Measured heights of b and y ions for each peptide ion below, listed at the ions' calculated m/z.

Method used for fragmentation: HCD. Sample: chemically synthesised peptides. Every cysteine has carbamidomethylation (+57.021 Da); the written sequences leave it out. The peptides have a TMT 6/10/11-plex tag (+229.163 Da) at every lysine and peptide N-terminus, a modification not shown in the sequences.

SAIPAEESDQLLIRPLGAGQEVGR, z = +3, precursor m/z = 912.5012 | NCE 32
175.119 9 y1+
232.140 3 y2+
317.202 12 b1+
331.209 16 y3+
388.239 42 b2+
492.267 2 y10++
501.323 92 b3+
570.318 3 y11++
598.376 1 b4+
626.860 2 y12++
645.331 2 y6+
669.413 5 b5+
683.402 3 y13++
716.369 2 y7+
739.944 2 y14++
773.390 4 y8+
798.456 9 b6+
803.973 86 y15++
861.487 2 y16++
876.988 16 b14++
886.474 1 y9+
905.003 15 y17++
927.498 8 b7+
969.524 12 y18++
982.057 2 b16++
983.527 24 y10+
1010.567 2 b17++
1014.531 2 b8+
1034.045 3 y19++
1046.086 2 b18++
1069.564 5 y20++
1074.597 2 b19++
1118.090 100 y21++
1129.557 20 b9+
1138.626 3 b20++
1174.632 10 y22++
1203.147 11 b21++
1210.151 10 y23++
1252.682 3 b22++
1257.616 3 b10+
1281.192 6 b23++
1370.700 2 b11+

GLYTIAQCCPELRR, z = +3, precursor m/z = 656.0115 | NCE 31
175.119 73 y1+
222.656 65 y3++
287.192 5 b1+
335.703 26 y5++
400.276 15 b2+
415.719 16 y6++
444.304 6 y3+
495.734 11 y7++
559.763 11 y8++
563.339 26 b3+
595.282 9 y9++
651.824 4 y10++
664.387 100 b4+
702.348 6 y11++
777.471 72 b5+
783.879 19 y12++
830.430 8 y6+
840.421 10 y13++
848.508 60 b6+
896.458 73 b13++
976.567 30 b7+
990.461 14 y7+
1118.519 5 y8+
1136.597 12 b8+
1189.557 6 y9+
1296.628 8 b9+
1522.723 14 b11+

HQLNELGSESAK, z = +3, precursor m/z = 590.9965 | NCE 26
224.160 2 y2++
248.147 3 b2++
267.676 2 y3++
304.690 3 b3++
361.711 15 b4++
367.229 5 b1+
375.713 2 y5++
376.276 26 y1+
404.224 2 y6++
426.232 100 b5++
447.313 30 y2+
460.766 5 y7++
482.774 39 b6++
495.288 6 b2+
511.285 35 b7++
534.345 60 y3+
554.801 12 b8++
608.372 11 b3+
619.322 16 b9++
662.838 10 b10++
663.387 21 y4+
698.357 1 b11++
722.415 6 b4+
750.419 19 y5+
807.441 58 y6+
851.457 19 b5+
920.525 7 y7+
964.541 11 b6+
1021.563 7 b7+
1049.568 1 y8+
1108.595 3 b8+
1237.637 1 b9+

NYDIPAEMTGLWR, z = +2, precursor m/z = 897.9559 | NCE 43
175.119 27 y1+
344.213 26 b1+
361.198 5 y2+
474.282 2 y3+
507.276 7 b2+
531.304 6 y4+
622.303 100 b3+
632.352 4 y5+
735.387 26 b4+
763.392 13 y6+
832.440 3 b5+
892.435 3 y7+
903.477 6 b6+
963.472 2 y8+
1032.520 7 b7+
1060.524 20 y9+
1173.609 21 y10+
1288.635 3 y11+
1451.699 2 y12+

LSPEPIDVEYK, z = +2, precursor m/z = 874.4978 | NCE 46
343.254 100 b1+
376.276 44 y1+
430.286 64 b2+
527.339 4 b3+
539.339 36 y2+
656.382 29 b4+
668.382 17 y3+
753.434 3 b5+
767.450 14 y4+
866.518 2 b6+
882.477 7 y5+
981.545 10 b7+
995.561 1 y6+
1092.614 4 y7+

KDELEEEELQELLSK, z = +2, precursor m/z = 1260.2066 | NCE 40
376.276 63 y1+
463.308 81 y2+
576.392 48 y3+
587.428 38 b1+
666.358 39 b7++
689.476 39 y4+
702.455 100 b2+
730.880 81 b8++
787.422 30 b9++
818.518 25 y5+
831.498 46 b3+
851.451 36 b10++
915.972 20 b11++
944.582 25 b4+
946.577 15 y6+
972.514 2 b12++
1059.661 14 y7+
1073.624 41 b5+
1188.704 8 y8+
1202.667 31 b6+
1317.746 7 y9+
1331.709 27 b7+
1446.789 5 y10+
1460.752 32 b8+
1573.836 13 b9+
1575.832 3 y11+
1688.916 2 y12+
1701.895 11 b10+
1830.937 6 b11+

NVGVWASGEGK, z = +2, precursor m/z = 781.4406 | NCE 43
344.213 100 b1+
376.276 14 y1+
433.297 36 y2+
443.282 31 b2+
500.303 83 b3+
562.340 8 y3+
599.371 46 b4+
619.361 17 y4+
706.393 24 y5+
777.430 20 y6+
785.451 16 b5+
856.488 7 b6+
943.520 3 b7+
963.510 14 y7+
1000.541 1 b8+
1062.578 2 y8+
1119.600 6 y9+
1129.584 3 b9+
1218.668 2 y10+

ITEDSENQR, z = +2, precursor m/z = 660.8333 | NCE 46
175.119 63 y1+
303.178 14 y2+
343.254 40 b1+
417.220 35 y3+
444.302 14 b2+
573.345 27 b3+
633.295 91 y5+
688.371 100 b4+
748.322 18 y6+
775.404 31 b5+
904.446 19 b6+
978.412 17 y8+
1146.548 8 b8+

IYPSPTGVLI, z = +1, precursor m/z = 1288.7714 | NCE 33
343.254 63 b1+
506.318 100 b2+
599.376 20 y6+
603.370 10 b3+
686.408 4 y7+
690.402 52 b4+
783.461 21 y8+
888.503 14 b6+
945.524 19 b7+
946.524 25 y9+
1044.593 33 b8+
1157.677 27 b9+

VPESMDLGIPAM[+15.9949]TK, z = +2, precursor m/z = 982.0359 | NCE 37
329.239 100 b1+
376.276 33 y1+
426.291 2 b2+
477.323 19 y2+
555.334 12 b3+
624.359 4 y3+
642.366 7 b4+
773.406 4 b5+
792.449 27 y5+
888.433 24 b6+
962.554 4 y7+
1001.518 7 b7+
1058.539 24 b8+
1075.638 2 y8+
1171.623 13 b9+
1339.713 1 b11+
1634.833 2 y13+